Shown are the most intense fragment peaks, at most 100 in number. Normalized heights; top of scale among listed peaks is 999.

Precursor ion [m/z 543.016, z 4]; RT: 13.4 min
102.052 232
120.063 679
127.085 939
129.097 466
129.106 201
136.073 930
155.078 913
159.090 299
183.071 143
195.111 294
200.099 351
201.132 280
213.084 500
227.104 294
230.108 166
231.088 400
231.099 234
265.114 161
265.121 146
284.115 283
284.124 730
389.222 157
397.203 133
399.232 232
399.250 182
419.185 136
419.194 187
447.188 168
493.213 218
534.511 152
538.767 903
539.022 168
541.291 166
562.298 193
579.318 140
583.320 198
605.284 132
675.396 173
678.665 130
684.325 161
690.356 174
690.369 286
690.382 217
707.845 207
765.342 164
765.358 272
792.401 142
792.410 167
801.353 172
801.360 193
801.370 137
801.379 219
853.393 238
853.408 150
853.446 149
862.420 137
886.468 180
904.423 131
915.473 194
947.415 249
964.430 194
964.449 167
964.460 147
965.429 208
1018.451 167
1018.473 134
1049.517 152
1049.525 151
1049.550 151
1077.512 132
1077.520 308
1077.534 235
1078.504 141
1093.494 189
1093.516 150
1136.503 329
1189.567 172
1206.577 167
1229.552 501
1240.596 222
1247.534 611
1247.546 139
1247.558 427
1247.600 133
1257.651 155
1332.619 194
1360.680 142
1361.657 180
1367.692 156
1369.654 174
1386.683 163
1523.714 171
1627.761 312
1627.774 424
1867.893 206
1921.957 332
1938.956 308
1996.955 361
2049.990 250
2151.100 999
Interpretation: GPEYWDRNTQIYKAQAQT
Chance of being right: 0.99
Modifications: none
Intensity explained: 37%
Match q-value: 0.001
Source protein: HLA class I histocompatibility antigen, B alpha chain (HLA-B, P01889)
Position in protein: 80-97
Taxon: Homo sapiens
Stretches of unproven order: G1-P2, W5-R7, T9-Q10, K13-A16
Explained peaks:
102.05	y1-H2O
120.06	y1
127.09	a2
136.07	imm. Y
155.08	b2
159.09	imm. W
230.11	y2-H2O
231.10	y2-NH3
284.12	b3
399.23	KAQA internal
419.19	a4
447.19	b4
538.77	prec-NH3^4+
539.02	prec-NH3^4+ iso1
792.40	y7-NH3
853.41	b14-NH3^2+
904.42	b7
1018.45	b8
1229.55	b10-H2O
1247.55	b10
1247.60	y11-H2O
1360.68	b11
1523.71	b12
1867.89	y15-H2O
1921.96	b16
1996.96	y16-H2O
2049.99	b17

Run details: Derived from Homo sapiens. Conditions of this sample: run type: fraction series; strain: IHW09013; material: HLA-homozygous B lymphoblastoid cells; medium: RPMI with 15% fetal bovine serum and sodium pyruvate; extract: HLA-DQ-bound peptides (SPVL3 antibody affinity eluate); fraction: RP-HPLC fraction 19. The experiment did not involve protease digestion of the sample. Acquisition instrument: TripleTOF 5600.